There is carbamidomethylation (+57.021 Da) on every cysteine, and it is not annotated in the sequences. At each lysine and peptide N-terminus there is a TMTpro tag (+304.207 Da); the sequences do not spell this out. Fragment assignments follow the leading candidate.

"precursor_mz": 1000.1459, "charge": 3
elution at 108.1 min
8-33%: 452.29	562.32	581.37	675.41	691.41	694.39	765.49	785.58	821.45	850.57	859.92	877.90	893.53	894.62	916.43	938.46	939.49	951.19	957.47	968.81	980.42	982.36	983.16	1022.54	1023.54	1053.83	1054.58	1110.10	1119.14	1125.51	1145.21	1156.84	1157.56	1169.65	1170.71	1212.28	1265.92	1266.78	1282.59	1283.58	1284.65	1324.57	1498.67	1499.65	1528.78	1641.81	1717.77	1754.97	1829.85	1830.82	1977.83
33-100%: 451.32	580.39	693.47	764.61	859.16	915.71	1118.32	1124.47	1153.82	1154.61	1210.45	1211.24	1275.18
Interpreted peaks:
451.32,y1 +K
580.39,y2 +E
693.47,y3 +L
764.61,y4 +A
893.53,y5 +E
1022.54,y6 +E
1169.65,y7 +F
938.46,b5
1124.47,b6 +W
1282.59,b8 +SA
1498.67,b10 +SE
785.58,b11^2 +A
1829.85,b13 +M[Oxidation]L
915.71,b13^2
1053.83,b15^2 +FE
1118.32,b16^2 +E
1153.82,b17^2 +A
1210.45,b18^2 +L
562.32,y2-H2O
675.41,y3-H2O
859.16,y12^2 or b12^2
452.29,y1+i
581.37,y2+i
694.39,y3+i
765.49,y4+i
939.49,b5+i
1125.51,b6+i
1170.71,y7+i
1283.58,b8+i
1499.65,b10+i
ID: DEMEEWSASEAM[Oxidation]LFEEALEK
Estimated confidence: 0.98
Modifications: oxidation on M12; Formula: C118[13C]14H202N24[15N]4O46S2; Calculated monoisotopic mass: 2997.4121 Da; Precursor mass error: +1.3 ppm; Explained intensity: 59%; Cleavages seen: 12 of 19

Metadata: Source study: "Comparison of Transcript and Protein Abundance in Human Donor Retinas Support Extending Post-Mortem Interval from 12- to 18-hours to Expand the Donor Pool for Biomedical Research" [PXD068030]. In terms of species, the sample is from Homo sapiens. Experimental condition: material: retina (macular punch inferior to fovea); mixed in multiplex: post-mortem interval 12 h and 18 h, 7 donors; fraction: high pH fraction 20% acetonitrile. The digesting enzyme was trypsin. Tandem mass spectra were obtained on Orbitrap Eclipse by means of CID fragmentation. The fragment scans are low resolution (about ±0.5 m/z).